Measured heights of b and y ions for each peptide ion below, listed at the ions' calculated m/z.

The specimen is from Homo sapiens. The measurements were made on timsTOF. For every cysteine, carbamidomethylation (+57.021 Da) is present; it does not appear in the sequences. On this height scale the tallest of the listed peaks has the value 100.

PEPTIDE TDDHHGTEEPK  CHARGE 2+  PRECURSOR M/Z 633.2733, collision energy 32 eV
332.109;43 (b3)|469.168;100 (b4)|606.227;47 (b5)|660.320;31 (y6)|764.296;24 (b7)|797.379;57 (y7)|893.338;53 (b8)|934.438;77 (y8)|1022.381;13 (b9)|1119.434;77 (b10)

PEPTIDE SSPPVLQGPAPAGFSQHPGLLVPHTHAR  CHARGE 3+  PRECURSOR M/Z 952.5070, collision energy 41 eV
272.124;43 (b3)|369.177;47 (b4)|383.215;75 (y3)|468.245;33 (b5)|581.329;75 (b6)|599.346;51 (y11++)|667.876;47 (y12++)|709.388;58 (b7)|718.374;46 (y6)|766.409;60 (b8)
961.511;64 (y18++)|1043.611;44 (y9)|1045.556;49 (y20++)|1074.067;100 (y21++)|1138.096;50 (y22++)|1194.638;46 (y23++)|1197.685;52 (y11)|1292.698;45 (y25++)|1658.828;19 (b17)

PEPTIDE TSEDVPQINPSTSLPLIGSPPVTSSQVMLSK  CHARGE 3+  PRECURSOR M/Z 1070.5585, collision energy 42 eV
433.157;29 (b4)|532.225;100 (b5)|637.345;73 (y12++)|879.460;15 (y8)|927.524;52 (y18++)|980.508;35 (y9)|984.463;16 (b9)|1113.606;58 (y22++)|1170.628;17 (y23++)|1273.682;27 (y12)
1339.725;47 (y26++)|1679.849;32 (b16)

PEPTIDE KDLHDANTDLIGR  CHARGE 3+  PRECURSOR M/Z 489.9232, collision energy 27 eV
232.140;20 (y2)|247.640;23 (b4++)|305.153;15 (b5++)|340.672;38 (b6++)|345.224;100 (y3)|357.213;43 (b3)|397.693;10 (b7++)|458.309;72 (y4)|494.272;45 (b4)|505.731;31 (b9++)
556.278;20 (y10++)|573.336;99 (y5)|609.299;21 (b5)|612.820;18 (y11++)|670.334;21 (y12++)|674.383;26 (y6)|680.336;15 (b6)|788.426;20 (y7)|794.379;18 (b7)|859.463;17 (y8)
974.490;19 (y9)|1010.454;5 (b9)|1111.549;3 (y10)

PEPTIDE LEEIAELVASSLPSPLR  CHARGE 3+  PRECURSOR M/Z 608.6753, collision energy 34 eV
243.134;76 (b2)|385.256;83 (y3)|485.261;73 (b4)|556.298;39 (b5)|569.341;80 (y5)|570.343;100 (y11++)|682.425;27 (y6)|685.340;67 (b6)|769.457;56 (y7)|798.424;37 (b7)
856.489;15 (y8)|897.493;31 (b8)|927.526;7 (y9)

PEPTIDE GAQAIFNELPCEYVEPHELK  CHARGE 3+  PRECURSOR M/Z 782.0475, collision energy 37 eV
257.124;41 (b3)|312.179;52 (y5++)|328.162;33 (b4)|389.239;26 (y3)|441.246;50 (b5)|526.298;33 (y4)|588.314;22 (b6)|623.351;14 (y5)|652.303;28 (y10++)|700.829;100 (y11++)
702.357;8 (b7)|752.394;91 (y6)|831.400;34 (b8)|851.462;53 (y7)|878.914;40 (y14++)|944.484;28 (b9)|952.448;43 (y15++)|1008.990;63 (y16++)|1014.525;42 (y8)|1044.509;65 (y17++)
1143.568;16 (y9)|1303.599;6 (y10)|1400.651;32 (y11)

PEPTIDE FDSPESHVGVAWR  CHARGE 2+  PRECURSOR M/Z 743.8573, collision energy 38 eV
263.103;23 (b2)|350.135;14 (b3)|361.198;31 (y2)|432.235;16 (y3)|447.187;17 (b4)|531.304;47 (y4)|576.230;13 (b5)|588.325;67 (y5)|663.262;16 (b6)|687.394;100 (y6)
800.321;21 (b7)|824.453;34 (y7)|899.389;23 (b8)|911.485;30 (y8)|956.411;16 (b9)|1040.527;17 (y9)|1055.479;18 (b10)|1126.516;36 (b11)|1137.580;28 (y10)|1224.612;12 (y11)

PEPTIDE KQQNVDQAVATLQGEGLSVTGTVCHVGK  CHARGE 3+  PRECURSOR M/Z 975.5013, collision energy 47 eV
440.262;14 (y4)|456.730;48 (b8++)|499.262;31 (b4)|541.783;100 (b10++)|592.307;45 (b11++)|598.331;29 (b5)|600.292;16 (y5)|629.335;11 (y12++)|657.845;37 (y13++)|713.358;28 (b6)
741.389;28 (b14++)|800.408;32 (y7)|814.907;27 (y16++)|834.421;30 (b16++)|841.416;11 (b7)|857.430;4 (y8)|871.449;26 (y17++)|890.963;21 (b17++)|912.453;40 (b8)|957.491;36 (y19++)
958.477;22 (y9)|1007.025;18 (y20++)|1011.522;33 (b9)|1057.546;8 (y10)|1082.559;14 (b10)|1144.578;27 (y11)|1183.607;16 (b11)|1257.662;21 (y12)|1296.691;29 (b12)|1314.683;15 (y13)

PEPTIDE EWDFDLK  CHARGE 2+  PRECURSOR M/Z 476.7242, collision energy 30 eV
260.197;63 (y2)|375.224;100 (y3)|431.156;43 (b3)|522.292;8 (y4)|637.319;72 (y5)|823.398;58 (y6)

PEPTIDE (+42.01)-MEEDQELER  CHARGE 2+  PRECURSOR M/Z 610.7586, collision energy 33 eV
303.101;13 (b2)|304.162;25 (y2)|417.246;34 (y3)|432.144;18 (b3)|546.288;31 (y4)|547.170;34 (b4)|674.347;42 (y5)|789.374;100 (y6)|804.272;8 (b6)|918.416;49 (y7)
1047.459;25 (y8)

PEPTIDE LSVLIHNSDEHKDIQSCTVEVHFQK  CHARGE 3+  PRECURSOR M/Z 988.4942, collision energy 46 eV
300.192;36 (b3)|413.276;100 (b4)|559.299;30 (y4)|658.367;60 (y5)|663.419;70 (b6)|744.876;37 (b13++)|864.494;28 (b8)|987.526;8 (y8)|988.978;50 (b17++)|1039.502;22 (b18++)
1151.032;28 (y19++)|1219.561;43 (y20++)|1234.589;34 (y10)

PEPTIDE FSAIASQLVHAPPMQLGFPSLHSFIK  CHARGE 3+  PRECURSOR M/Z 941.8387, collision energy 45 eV
306.145;37 (b3)|419.229;48 (b4)|464.766;41 (y8++)|490.266;32 (b5)|577.298;21 (b6)|631.356;47 (y5)|660.359;57 (b13++)|705.357;55 (b7)|744.440;12 (y6)|801.429;54 (y14++)
818.441;49 (b8)|831.472;31 (y7)|846.451;54 (b16++)|849.955;37 (y15++)|874.961;35 (b17++)|885.474;65 (y16++)|917.509;27 (b9)|928.525;100 (y8)|954.003;33 (y17++)|1003.538;37 (y18++)
1054.568;23 (b10)|1075.594;28 (y9)|1125.605;35 (b11)|1132.615;58 (y10)|1167.625;34 (y21++)|1203.144;77 (y22++)|1222.658;13 (b12)|1295.204;16 (y24++)|1338.720;27 (y25++)|1698.904;56 (y15)